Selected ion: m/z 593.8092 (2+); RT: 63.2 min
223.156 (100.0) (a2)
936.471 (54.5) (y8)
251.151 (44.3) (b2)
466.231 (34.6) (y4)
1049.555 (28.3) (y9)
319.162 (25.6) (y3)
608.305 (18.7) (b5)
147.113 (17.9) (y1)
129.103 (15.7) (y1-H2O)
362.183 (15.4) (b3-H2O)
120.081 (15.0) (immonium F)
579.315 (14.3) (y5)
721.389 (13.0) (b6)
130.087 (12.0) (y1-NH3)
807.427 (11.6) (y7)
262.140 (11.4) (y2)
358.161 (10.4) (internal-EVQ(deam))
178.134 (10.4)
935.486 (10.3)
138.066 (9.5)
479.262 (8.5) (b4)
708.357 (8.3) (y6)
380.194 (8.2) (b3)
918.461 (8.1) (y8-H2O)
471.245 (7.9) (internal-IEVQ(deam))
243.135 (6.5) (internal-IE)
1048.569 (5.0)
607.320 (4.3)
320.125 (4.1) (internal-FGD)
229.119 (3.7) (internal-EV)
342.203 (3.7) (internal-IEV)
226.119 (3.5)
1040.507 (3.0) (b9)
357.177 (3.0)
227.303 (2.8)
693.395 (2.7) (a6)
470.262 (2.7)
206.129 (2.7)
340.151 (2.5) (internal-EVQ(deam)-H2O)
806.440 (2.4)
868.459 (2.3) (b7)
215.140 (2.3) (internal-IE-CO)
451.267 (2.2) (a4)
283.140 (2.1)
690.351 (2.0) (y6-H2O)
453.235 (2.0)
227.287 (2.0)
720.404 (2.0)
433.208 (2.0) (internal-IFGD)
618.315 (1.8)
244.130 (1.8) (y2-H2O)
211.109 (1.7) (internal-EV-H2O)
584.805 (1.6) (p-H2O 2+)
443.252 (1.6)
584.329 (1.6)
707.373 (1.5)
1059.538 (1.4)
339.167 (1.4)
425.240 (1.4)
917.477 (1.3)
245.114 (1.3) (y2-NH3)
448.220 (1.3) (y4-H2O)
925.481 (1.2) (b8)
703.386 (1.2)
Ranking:
* HIEVQ(deam)IFGDK	99%
PTMs: deamidation on Q5 | Intensity explained: 87% | Cleavages seen: 9 of 9 | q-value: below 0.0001 | Measured neutral mass: 1185.604 Da | Residues the ladder does not order: none

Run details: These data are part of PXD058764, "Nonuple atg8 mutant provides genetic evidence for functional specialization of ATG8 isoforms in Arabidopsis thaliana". This one is from Arabidopsis thaliana. Protease used: trypsin. Run on Orbitrap Exploris 480, fragmented with HCD.